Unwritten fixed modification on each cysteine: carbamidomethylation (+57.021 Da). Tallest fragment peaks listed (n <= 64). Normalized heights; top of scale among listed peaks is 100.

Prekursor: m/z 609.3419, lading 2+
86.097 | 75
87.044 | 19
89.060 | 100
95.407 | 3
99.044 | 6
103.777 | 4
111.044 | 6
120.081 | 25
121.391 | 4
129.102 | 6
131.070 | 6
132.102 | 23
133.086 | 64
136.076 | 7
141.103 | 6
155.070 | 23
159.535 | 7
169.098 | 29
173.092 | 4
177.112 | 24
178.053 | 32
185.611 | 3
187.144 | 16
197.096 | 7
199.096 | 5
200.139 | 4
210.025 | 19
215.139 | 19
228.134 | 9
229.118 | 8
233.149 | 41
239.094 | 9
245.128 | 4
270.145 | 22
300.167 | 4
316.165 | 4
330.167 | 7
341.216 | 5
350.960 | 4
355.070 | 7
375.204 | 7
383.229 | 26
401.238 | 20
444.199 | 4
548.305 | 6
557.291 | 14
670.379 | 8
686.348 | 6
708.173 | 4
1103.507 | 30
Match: IDTINLFPATL [99%]
Modifications: none
Elemental formula: C57H92N12O17
Explained intensity: 39%
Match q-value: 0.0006
Neutral mass: 1216.669 Da
Peptide ends: one end was not made by the enzyme
Stretches of unproven order: I1-D2, I4-N5, P8-A9
Annotated peaks: {"imm(L/I)": 86.097, "imm(F)": 120.081, "y1": 132.102, "y2-H2O": 215.139, "b2": 229.118, "y2": 233.149, "internal PAT": 270.145, "internal FPA": 316.165, "b3": 330.167, "internal INL": 341.216, "internal NLF": 375.204, "y4-H2O": 383.229, "y4": 401.238, "y5": 548.305, "b5": 557.291, "b6": 670.379}

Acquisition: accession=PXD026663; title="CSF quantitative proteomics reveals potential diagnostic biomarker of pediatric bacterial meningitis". The material is from Homo sapiens. enzyme=trypsin. The instrument used was Q Exactive. Charge deconvolution was applied to those fragments whose charge was readable.